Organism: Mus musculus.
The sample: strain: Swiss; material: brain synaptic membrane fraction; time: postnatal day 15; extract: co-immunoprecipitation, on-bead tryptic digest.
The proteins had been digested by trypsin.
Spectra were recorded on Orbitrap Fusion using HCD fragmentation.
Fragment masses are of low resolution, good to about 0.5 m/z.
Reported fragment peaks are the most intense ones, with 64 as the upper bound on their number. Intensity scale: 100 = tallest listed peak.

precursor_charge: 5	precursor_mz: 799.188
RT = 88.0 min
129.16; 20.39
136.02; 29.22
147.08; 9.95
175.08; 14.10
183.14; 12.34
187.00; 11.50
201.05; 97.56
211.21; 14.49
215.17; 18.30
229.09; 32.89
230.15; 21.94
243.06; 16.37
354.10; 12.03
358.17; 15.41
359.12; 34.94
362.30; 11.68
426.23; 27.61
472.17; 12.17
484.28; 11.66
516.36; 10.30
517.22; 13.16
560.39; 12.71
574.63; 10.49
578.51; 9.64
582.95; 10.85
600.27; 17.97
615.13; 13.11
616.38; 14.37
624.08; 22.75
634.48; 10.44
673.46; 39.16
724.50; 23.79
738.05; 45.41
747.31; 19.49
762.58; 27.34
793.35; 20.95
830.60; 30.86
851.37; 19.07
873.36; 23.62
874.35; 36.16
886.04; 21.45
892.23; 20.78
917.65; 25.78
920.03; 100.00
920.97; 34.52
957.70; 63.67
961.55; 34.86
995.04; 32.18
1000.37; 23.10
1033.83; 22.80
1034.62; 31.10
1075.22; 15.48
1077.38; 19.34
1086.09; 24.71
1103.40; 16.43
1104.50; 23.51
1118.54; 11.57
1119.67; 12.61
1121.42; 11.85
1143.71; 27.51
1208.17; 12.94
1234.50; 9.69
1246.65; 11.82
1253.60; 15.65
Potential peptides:
* DIENQYETQITQIEHEVSSSGQEVQSSAKEVTQLR at M+1 [more likely than not]
* DIENQYETQITQIEHEVSSSGQ[+0.9840]EVQSSAKEVTQLR [less likely]
* DIENQYETQITQ[+0.9840]IEHEVSSSGQEVQSSAKEVTQLR [less likely]
Protein: Keratin, type I cytoskeletal 9 (KRT9, P35527); Protein's organism: Homo sapiens; Measured neutral mass: 3990.904 Da (M+1 peak)
Fragment assignments, assuming the first:
y1: 175.08
y4: 517.22
y5: 616.38
y7: 873.36
y9 2+: 516.36
y10: 1118.54
y11: 1246.65
y11 2+: 624.08
y12 2+: 673.46
y13 2+: 738.05
y15 2+: 830.60
y17 2+: 917.65
y20 2+: 1075.22
y21 2+: 1143.71
y22 2+: 1208.17
y25 3+: 920.03
y26 3+: 957.70
y27 3+: 1000.37
b2: 229.09
b3: 358.17
b4: 472.17
b5: 600.27
b7: 892.23
b9: 1121.42
b10: 1234.50
b9-H2O: 1103.40
b9-NH3: 1104.50
a2: 201.05
b7-H2O or y16 2+: 874.35
imm Y: 136.02